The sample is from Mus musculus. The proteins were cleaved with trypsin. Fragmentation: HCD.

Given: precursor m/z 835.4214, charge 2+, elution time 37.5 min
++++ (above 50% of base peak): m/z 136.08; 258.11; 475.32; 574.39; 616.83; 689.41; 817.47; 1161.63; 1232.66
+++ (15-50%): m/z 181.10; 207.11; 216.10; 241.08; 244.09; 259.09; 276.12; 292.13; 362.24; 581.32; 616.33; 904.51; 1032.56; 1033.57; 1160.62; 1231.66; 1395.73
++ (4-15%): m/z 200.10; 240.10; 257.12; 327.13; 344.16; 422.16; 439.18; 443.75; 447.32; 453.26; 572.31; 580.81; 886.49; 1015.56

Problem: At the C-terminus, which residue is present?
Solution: E (glutamate).

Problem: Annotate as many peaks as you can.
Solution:
- 136.08: imm Y
- 258.11: y2-H2O+
- 574.39: b3+
- 689.41: b4+
- 817.47: b5+
- 475.32: b2+
- 259.09: y2-NH3+
- 292.13: int YQ
- 904.51: b6+
- 276.12: y2+
- 1032.56: b7+
- 1160.62: b8+
- 1231.66: b9+
- 362.24: b1+
- 244.09: int DQ
- 216.10: int QS
- 257.12: int QQ
- 886.49: b6-H2O+
- 422.16: y3-NH3+
- 447.32: a2+
- 439.18: y3+
- 200.10: int QA
- 344.16: int QSQ

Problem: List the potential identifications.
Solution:
- (tmtpro)-GIVDQSQQAYQE (99%)

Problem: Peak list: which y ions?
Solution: y2 and y3.